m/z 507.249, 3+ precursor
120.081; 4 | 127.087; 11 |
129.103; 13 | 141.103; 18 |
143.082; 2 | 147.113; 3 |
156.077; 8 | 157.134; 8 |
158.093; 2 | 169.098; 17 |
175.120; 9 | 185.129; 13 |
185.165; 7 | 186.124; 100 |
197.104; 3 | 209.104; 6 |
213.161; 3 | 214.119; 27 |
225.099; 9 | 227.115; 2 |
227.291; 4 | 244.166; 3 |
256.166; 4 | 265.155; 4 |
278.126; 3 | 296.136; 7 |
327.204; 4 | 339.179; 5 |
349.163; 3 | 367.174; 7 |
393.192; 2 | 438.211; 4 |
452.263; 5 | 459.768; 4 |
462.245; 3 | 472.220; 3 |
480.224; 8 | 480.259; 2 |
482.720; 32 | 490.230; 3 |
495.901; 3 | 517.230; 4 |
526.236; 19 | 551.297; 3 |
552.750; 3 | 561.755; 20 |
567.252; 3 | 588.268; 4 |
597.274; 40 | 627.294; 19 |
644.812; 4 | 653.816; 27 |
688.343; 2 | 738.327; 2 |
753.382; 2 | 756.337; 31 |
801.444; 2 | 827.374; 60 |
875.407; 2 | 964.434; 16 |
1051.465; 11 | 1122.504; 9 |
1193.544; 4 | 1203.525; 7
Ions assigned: 120.081 (F immonium) | 143.082 (internal AA) | 157.134 (internal IA-CO) | 158.093 (y1-NH3) | 175.120 (y1) | 185.129 (internal IA) | 185.165 (internal VI-CO) | 186.124 (a2) | 197.104 (internal SH-CO) | 209.104 (internal HA) | 213.161 (internal VI) | 214.119 (b2) | 225.099 (internal SH) | 256.166 (internal IAA) | 278.126 (internal ASH-H2O) | 296.136 (internal ASH) | 327.204 (b3) | 367.174 (internal AASH) | 393.192 (y3) | 480.224 (y4) | 482.720 (y8²⁺) | 517.230 (y9-H2O²⁺) | 526.236 (y9²⁺) | 552.750 (y10-H2O²⁺) | 561.755 (y10²⁺) | 588.268 (y11-H2O²⁺) | 597.274 (y11²⁺) | 627.294 (y5) | 644.812 (y12-H2O²⁺) | 653.816 (y12²⁺) | 738.327 (y6-H2O) | 756.337 (y6) | 827.374 (y7) | 964.434 (y8) | 1051.465 (y9) | 1122.504 (y10) | 1193.544 (y11)
Match: NVIAASHAEFSSMR
Estimated confidence: secure
Modifications: none
Formula: C64H102N20O21S
Calculated monoisotopic mass: 1518.7249 Da
Intensity explained: 80%
Bonds covered: 11 of 13
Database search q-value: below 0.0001
Order not shown by the fragments: N1-V2, S12-M13

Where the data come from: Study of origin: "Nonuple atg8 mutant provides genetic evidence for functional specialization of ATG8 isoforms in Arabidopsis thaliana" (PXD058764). This one is from Arabidopsis thaliana. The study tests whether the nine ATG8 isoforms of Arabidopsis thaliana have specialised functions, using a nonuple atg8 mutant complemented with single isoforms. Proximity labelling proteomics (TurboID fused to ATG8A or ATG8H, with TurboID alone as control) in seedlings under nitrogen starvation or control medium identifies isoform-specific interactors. The sample: strain: Col-0; material: seedlings, 7-day-old; extract: streptavidin pull-down of biotinylated proteins, on-bead trypsin digest. Digestion enzyme: trypsin. How were the spectra acquired? On Orbitrap Exploris 480, using HCD.